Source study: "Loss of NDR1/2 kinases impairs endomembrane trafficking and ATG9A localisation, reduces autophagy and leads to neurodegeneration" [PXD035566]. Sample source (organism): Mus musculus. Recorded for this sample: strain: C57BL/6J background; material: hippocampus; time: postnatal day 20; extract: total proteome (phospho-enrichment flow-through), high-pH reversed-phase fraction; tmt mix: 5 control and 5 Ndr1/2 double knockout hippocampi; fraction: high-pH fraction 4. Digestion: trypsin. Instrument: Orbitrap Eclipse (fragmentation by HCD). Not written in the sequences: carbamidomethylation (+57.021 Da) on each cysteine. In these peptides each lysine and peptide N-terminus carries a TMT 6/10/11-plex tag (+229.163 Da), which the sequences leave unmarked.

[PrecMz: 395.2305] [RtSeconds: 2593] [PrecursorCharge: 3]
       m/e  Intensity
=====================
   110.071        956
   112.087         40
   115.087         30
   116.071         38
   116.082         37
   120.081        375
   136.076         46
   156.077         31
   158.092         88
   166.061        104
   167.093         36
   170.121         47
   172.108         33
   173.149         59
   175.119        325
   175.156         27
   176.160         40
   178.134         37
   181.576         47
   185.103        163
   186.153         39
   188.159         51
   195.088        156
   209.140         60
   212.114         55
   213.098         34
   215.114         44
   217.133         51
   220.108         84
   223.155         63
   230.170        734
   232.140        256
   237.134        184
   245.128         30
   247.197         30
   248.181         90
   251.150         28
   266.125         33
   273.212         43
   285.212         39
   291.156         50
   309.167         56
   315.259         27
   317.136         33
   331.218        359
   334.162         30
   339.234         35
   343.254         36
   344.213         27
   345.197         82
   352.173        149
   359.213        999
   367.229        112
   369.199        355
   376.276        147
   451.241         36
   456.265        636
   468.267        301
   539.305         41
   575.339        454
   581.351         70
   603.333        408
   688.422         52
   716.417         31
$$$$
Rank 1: EPFIVHGR
Match confidence: 99%
Modified residues: only the fixed ones
Formula: C52[13C]4H87N14[15N]O13
Monoisotopic mass: 1182.6712 Da
Precursor mass error: -1.3 ppm
Intensity explained: 80%
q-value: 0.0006
Protein match: Intermembrane lipid transfer protein VPS13A (Vps13a, Q5H8C4)
Protein positions: 3111-3118
Protein's organism: Mus musculus
Order not fixed by the main ion series: none
Peak assignments: 110.071 imm H; 112.087 imm R-NH3; 120.081 imm F; 158.092 y1-NH3; 167.093 internal HG-CO; 175.119 y1; 185.103 y3^2; 195.088 internal HG; 209.140 internal VH-CO; 215.114 y2-NH3; 217.133 internal PF-CO; 230.170 whole tag; 232.140 y2; 237.134 internal VH; 245.128 internal PF; 331.218 a1; 352.173 y3-NH3; 359.213 b1; 369.199 y3; 451.241 y4-NH3; 456.265 b2; 468.267 y4; 575.339 a3; 581.351 y5; 603.333 b3; 688.422 a4; 716.417 b4